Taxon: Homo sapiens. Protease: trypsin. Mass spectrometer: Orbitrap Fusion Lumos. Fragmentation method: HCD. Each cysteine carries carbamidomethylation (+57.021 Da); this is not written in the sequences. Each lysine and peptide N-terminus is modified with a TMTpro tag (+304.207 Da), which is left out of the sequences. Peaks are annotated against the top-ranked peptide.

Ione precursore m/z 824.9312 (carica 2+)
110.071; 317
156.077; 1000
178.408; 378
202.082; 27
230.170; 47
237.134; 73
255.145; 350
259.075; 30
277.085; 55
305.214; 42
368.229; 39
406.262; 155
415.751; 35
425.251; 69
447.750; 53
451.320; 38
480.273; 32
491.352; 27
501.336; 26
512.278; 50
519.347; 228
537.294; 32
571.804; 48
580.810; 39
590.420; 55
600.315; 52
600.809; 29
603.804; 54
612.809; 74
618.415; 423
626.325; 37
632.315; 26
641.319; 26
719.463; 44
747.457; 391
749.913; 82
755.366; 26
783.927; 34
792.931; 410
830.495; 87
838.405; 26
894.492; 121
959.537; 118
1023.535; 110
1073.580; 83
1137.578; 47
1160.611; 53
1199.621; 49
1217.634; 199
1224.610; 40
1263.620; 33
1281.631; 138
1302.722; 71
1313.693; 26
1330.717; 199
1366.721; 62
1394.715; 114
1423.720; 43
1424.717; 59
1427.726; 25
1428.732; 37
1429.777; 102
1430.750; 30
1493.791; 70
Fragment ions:
y1: 156.077
y2: 255.145
y3: 368.229
y4: 425.251
y5: 512.278
y6: 626.325
y7: 755.366
b1: 406.262
b2: 519.347
b3: 618.415
b4: 747.457
b5: 894.492
b6: 1023.535
b7: 1137.578
b8: 1224.610
b9: 1281.631
b10: 1394.715
b11: 1493.791
y2-H2O: 237.134
y8-CH4SO: 838.405
b2-H2O: 501.336
b5-CH4SO: 830.495
b6-CH4SO: 959.537
b7-CH4SO: 1073.580
b8-CH4SO: 1160.611
b9-CH4SO: 1217.634
b9-H2O: 1263.620
b10-CH4SO: 1330.717
b11-CH4SO: 1429.777
a2: 491.352
a3: 590.420
a4: 719.463
a10: 1366.721
parent-CH4SO++: 792.931
internal NS: 202.082
internal EM[Oxidation]-H2O: 259.075
internal EM[Oxidation]: 277.085
immonium H: 110.071
cleaved tag: 305.214
Leading candidate: TIVEM[Oxidation]ENSGLVH, probability 99%
Modifications: oxidation on M5; Theoretical neutral mass: 1647.8463 Da; Precursor error: +1.0 ppm; Bonds covered: 11 of 11; Protein match: Cullin-3 (CUL3, Q13618); Protein positions: 275-286; Measured neutral mass: 1647.848 Da; Peptide ends: one end was not made by the enzyme; Stretches of unproven order: none